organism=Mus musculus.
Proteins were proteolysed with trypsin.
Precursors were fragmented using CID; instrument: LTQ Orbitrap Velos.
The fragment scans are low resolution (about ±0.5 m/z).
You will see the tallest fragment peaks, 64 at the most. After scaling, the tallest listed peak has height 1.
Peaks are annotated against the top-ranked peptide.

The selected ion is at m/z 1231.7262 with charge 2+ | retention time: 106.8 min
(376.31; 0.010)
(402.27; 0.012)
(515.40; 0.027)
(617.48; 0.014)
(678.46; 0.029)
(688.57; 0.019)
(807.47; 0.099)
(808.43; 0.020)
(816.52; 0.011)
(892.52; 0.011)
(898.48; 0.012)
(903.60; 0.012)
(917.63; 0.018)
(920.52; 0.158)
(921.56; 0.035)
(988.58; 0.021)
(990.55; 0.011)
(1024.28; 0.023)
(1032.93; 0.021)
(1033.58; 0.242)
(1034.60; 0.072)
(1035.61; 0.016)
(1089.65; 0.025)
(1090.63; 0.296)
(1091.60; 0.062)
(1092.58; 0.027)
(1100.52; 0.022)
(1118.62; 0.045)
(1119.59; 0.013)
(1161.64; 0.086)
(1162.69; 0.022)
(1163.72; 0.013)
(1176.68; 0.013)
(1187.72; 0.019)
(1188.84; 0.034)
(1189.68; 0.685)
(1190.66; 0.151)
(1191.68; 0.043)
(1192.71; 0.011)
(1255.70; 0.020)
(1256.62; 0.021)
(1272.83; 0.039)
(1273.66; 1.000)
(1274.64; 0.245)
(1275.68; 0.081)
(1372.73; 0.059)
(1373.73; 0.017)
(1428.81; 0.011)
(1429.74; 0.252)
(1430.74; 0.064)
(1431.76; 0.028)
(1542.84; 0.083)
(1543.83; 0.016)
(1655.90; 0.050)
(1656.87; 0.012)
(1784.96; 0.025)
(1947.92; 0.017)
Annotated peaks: y1 +K(tmt) = 376.31 | y3 +QI = 617.48 | y5 +QA = 816.52 | y6 +T = 917.63 | y7 +A = 988.58 | y8 +T = 1089.65 | y10 +PS = 1273.66 | y11 +V = 1372.73 | y12 +G = 1429.74 | y13 +L = 1542.84 | y14 +L = 1655.90 | y15 +E = 1784.96 | b2 +(tmt)-TA = 402.27 | b3 +L = 515.40 | b4 +Y = 678.46 | b5 +E = 807.47 | b6 +L = 920.52 | b7 +L = 1033.58 | b8 +G = 1090.63 | b9 +V = 1189.68 | y10-H2O = 1255.70 | y10-NH3 = 1256.62 | a9 = 1161.64 | b5 isotope = 808.43 | b6 isotope = 921.56 | b7 isotope = 1034.60 | b8 isotope = 1091.60 | b9 isotope = 1190.66 | y10 isotope = 1274.64 | y12 isotope = 1430.74 | y13 isotope = 1543.83 | y14 isotope = 1656.87
Candidates:
1) (tmt)-TALYELLGVPSTATQAQIK(tmt): 99%
PTMs: a TMT 6/10/11-plex tag on the N-terminus and a TMT 6/10/11-plex tag on K19
Formula: C106[13C]8H190N24[15N]2O33
Explained intensity: 87%
Backbone bonds with an ion: 14 of 18
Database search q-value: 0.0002
From protein: DnaJ homolog subfamily C member 30, mitochondrial (Dnajc30, P59041)
Residues: 41-59
Measured neutral mass: 2461.438 Da